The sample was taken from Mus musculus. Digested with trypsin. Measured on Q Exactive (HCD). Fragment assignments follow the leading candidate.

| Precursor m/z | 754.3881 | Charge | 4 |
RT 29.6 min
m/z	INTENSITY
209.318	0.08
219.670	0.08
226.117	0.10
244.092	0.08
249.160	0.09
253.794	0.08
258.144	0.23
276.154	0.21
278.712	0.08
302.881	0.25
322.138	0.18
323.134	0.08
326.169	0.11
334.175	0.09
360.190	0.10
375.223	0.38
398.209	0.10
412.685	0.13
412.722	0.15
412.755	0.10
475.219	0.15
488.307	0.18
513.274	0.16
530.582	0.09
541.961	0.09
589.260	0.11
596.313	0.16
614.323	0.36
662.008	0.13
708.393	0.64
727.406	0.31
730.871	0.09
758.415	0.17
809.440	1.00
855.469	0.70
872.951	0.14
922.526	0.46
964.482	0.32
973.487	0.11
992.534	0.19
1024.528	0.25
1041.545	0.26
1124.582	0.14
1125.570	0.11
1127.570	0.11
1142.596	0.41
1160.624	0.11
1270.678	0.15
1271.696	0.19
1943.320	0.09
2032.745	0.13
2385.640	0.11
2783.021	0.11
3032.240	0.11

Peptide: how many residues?
26 residues long.

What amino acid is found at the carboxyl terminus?
Lysine, K.

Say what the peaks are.
mz,ion
276.154,y2
375.223,y3
488.307,y4
708.393,y6
809.440,y7
922.526,y8
513.274,b4
614.323,b5
727.406,b6
855.469,b7
1041.545,b8
1142.596,b9
1270.678,b10
872.951,b14++
973.487,b17++
258.144,y2-H2O
596.313,b5-H2O
1024.528,b8-NH3
1124.582,b9-H2O
1125.570,b9-NH3
964.482,b17-H2O++
244.092,NE internal
322.138,TGY internal
334.175,GYI internal
360.190,PVY internal
475.219,PVYD internal
589.260,PVYDGG internal

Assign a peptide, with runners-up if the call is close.
#1 RNEITLQWTKPVYDGGSM[Oxidation]ITGYIVEK | very high, 99%

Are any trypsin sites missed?
Total missed: 1 (after R1).